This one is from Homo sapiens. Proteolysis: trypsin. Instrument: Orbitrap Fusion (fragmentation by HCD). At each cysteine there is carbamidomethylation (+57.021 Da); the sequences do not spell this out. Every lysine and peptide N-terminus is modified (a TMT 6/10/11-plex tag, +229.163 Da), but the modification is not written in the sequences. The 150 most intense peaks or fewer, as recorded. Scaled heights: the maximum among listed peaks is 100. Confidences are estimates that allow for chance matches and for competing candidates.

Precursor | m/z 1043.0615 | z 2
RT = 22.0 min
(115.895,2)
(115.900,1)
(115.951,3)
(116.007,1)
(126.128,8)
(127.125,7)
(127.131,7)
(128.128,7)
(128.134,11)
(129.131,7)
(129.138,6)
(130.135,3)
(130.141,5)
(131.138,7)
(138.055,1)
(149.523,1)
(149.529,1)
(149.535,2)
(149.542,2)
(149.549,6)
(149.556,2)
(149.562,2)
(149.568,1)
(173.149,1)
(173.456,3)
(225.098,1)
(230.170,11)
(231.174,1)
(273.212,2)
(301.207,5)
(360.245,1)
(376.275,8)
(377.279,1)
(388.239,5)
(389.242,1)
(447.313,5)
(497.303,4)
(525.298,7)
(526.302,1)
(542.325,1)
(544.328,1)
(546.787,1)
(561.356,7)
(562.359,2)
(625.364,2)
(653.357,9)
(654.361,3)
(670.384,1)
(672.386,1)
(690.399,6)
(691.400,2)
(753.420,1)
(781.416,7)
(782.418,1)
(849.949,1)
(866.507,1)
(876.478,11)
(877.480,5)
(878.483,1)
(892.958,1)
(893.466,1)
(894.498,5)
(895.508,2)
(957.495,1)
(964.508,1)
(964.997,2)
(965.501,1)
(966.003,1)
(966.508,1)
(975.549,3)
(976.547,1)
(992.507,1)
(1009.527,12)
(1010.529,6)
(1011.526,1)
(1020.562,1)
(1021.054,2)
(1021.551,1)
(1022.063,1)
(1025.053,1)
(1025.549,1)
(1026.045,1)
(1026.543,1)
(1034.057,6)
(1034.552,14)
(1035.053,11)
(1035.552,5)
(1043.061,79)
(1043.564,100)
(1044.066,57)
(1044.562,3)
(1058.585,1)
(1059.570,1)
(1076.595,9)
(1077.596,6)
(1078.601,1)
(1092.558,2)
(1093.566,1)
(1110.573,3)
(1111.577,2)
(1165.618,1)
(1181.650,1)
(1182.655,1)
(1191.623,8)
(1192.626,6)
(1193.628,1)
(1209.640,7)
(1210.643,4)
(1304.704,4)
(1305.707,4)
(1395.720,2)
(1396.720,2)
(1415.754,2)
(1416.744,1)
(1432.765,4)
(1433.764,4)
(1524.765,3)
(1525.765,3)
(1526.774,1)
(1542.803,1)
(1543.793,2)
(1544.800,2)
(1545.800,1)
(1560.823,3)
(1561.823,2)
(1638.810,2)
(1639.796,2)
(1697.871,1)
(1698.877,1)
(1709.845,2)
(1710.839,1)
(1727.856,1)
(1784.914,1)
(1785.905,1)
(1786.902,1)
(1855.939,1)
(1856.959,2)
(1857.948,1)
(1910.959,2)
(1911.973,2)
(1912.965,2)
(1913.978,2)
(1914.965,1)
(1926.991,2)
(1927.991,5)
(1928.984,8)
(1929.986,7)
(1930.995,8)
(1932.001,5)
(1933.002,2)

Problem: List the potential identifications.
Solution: ASHQQLDTVWENAK (0.99)

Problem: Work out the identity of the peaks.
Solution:
tag reporter	126.128
tag reporter	127.125
tag reporter	127.131
tag reporter	128.128
tag reporter	128.134
tag reporter	129.131
tag reporter	129.138
tag reporter	130.135
tag reporter	130.141
tag reporter	131.138
internal SH	225.098
whole tag	230.170
whole tag isotope	231.174
a1	273.212
b1	301.207
a2	360.245
y1	376.275
y1 isotope	377.279
b2	388.239
b2 isotope	389.242
y2	447.313
a3	497.303
b3	525.298
b3 isotope	526.302
y3-NH3	544.328
b8-H2O^2+	546.787
y3	561.356
y3 isotope	562.359
a4	625.364
b4	653.357
b4 isotope	654.361
y4-H2O	672.386
y4	690.399
y4 isotope	691.400
a5	753.420
b5	781.416
b5 isotope	782.418
a6	866.507
y5	876.478
y5 isotope	877.480
y5 2nd isotope	878.483
y13^2+	892.958
y13^2+ isotope	893.466
b6	894.498
b6 isotope	895.508
y6	975.549
y6 isotope	976.547
b7-NH3	992.507
b7	1009.527
b7 isotope	1010.529
b7 2nd isotope	1011.526
precursor-H2O^2+	1034.057
precursor-NH3^2+	1034.552
precursor-NH3^2+ isotope	1035.053
precursor-NH3^2+ 2nd isotope	1035.552
precursor^2+	1043.061
precursor^2+ isotope	1043.564
precursor^2+ 2nd isotope	1044.066
precursor^2+ 3rd isotope	1044.562
y7-H2O	1058.585
y7-NH3	1059.570
y7	1076.595
y7 isotope	1077.596
y7 2nd isotope	1078.601
b8-H2O	1092.558
b8-H2O isotope	1093.566
b8	1110.573
b8 isotope	1111.577
a9	1181.650
a9 isotope	1182.655
y8	1191.623
y8 isotope	1192.626
y8 2nd isotope	1193.628
b9	1209.640
b9 isotope	1210.643
y9	1304.704
y9 isotope	1305.707
b10	1395.720
b10 isotope	1396.720
y10	1432.765
y10 isotope	1433.764
b11	1524.765
b11 isotope	1525.765
b11 2nd isotope	1526.774
y11-H2O	1542.803
y11-NH3	1543.793
y11-NH3 isotope	1544.800
y11-NH3 2nd isotope	1545.800
y11	1560.823
y11 isotope	1561.823
b12	1638.810
y12	1697.871
y12 isotope	1698.877
b13	1709.845
b13 isotope	1710.839
y13	1784.914
y13 isotope	1785.905
y13 2nd isotope	1786.902

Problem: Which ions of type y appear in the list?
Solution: y1, y2, y3, y4, y5, y6, y7, y8, y9, y10, y11, y12 and y13.

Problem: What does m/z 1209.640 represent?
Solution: The annotation at m/z 1209.640 is b9, which stands for the first 9 residues (ASHQQLDTV), charge 1+.

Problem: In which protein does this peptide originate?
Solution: Ecto-ADP-ribosyltransferase 3 (ART3, Q13508), residues 61 to 74.

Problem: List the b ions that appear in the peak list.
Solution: b1, b2, b3, b4, b5, b6, b7, b8, b9, b10, b11, b12 and b13.